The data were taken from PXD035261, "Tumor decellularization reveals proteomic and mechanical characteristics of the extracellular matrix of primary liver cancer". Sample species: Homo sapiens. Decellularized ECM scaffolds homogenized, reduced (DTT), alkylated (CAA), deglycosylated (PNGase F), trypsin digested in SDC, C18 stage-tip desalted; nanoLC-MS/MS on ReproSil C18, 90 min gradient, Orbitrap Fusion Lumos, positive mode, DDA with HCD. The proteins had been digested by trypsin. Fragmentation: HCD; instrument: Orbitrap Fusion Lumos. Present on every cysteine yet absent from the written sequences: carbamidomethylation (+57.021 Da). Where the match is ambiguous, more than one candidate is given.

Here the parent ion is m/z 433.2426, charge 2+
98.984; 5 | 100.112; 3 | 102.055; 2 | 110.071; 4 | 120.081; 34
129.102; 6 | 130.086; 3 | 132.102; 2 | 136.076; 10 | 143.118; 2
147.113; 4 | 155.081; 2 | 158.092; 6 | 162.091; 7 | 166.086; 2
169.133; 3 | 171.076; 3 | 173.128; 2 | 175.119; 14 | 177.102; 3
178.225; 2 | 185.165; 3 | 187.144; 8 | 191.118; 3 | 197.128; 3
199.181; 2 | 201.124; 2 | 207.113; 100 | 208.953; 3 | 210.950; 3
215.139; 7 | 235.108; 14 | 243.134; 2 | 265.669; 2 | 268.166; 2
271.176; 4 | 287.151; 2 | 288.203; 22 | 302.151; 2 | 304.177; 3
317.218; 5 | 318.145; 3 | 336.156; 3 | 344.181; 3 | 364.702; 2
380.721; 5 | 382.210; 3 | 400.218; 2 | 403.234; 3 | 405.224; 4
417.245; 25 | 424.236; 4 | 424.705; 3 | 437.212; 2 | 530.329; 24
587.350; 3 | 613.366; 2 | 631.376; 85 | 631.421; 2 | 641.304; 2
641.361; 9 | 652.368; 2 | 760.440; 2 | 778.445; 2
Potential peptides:
  SFTIELR	confident
Modified residues: none
Formula: C39H64N10O12
Theoretical neutral mass: 864.4705 Da
Explained intensity: 75%
Cleavages seen: 6 of 6
Protein: Carboxypeptidase B2 (CPB2, Q96IY4)
Taxon: Homo sapiens
Observed mass: 864.471 Da
Cleavage: one end was not made by the enzyme
Residues whose order the peaks leave open: none
Peak annotations:
98.984; 5 "n/a" | 100.112; 3 "n/a" | 102.055; 2 "imm E" | 110.071; 4 "n/a" | 120.081; 34 "imm F"
129.102; 6 "n/a" | 130.086; 3 "n/a" | 132.102; 2 "n/a" | 136.076; 10 "n/a" | 143.118; 2 "n/a"
147.113; 4 "n/a" | 155.081; 2 "n/a" | 158.092; 6 "y(1)-NH3" | 162.091; 7 "n/a" | 166.086; 2 "n/a"
169.133; 3 "n/a" | 171.076; 3 "n/a" | 173.128; 2 "n/a" | 175.119; 14 "y(1)" | 177.102; 3 "n/a"
178.225; 2 "n/a" | 185.165; 3 "n/a" | 187.144; 8 "int. TI-CO" | 191.118; 3 "n/a" | 197.128; 3 "int. TI-H2O"
199.181; 2 "n/a" | 201.124; 2 "n/a" | 207.113; 100 "a(2)" | 208.953; 3 "n/a" | 210.950; 3 "n/a"
215.139; 7 "int. TI" | 235.108; 14 "b(2)" | 243.134; 2 "int. IE" | 265.669; 2 "y(4)++" | 268.166; 2 "n/a"
271.176; 4 "y(2)-NH3" | 287.151; 2 "n/a" | 288.203; 22 "y(2)" | 302.151; 2 "n/a" | 304.177; 3 "n/a"
317.218; 5 "n/a" | 318.145; 3 "b(3)-H2O" | 336.156; 3 "b(3)" | 344.181; 3 "int. TIE" | 364.702; 2 "n/a"
380.721; 5 "y(6)-H2O++" | 382.210; 3 "n/a" | 400.218; 2 "y(3)-NH3" | 403.234; 3 "n/a" | 405.224; 4 "n/a"
417.245; 25 "y(3)" | 424.236; 4 "parent-H2O++" | 424.705; 3 "n/a" | 437.212; 2 "n/a" | 530.329; 24 "y(4)"
587.350; 3 "n/a" | 613.366; 2 "y(5)-H2O" | 631.376; 85 "y(5)" | 631.421; 2 "n/a" | 641.304; 2 "n/a"
641.361; 9 "n/a" | 652.368; 2 "n/a" | 760.440; 2 "y(6)-H2O" | 778.445; 2 "y(6)"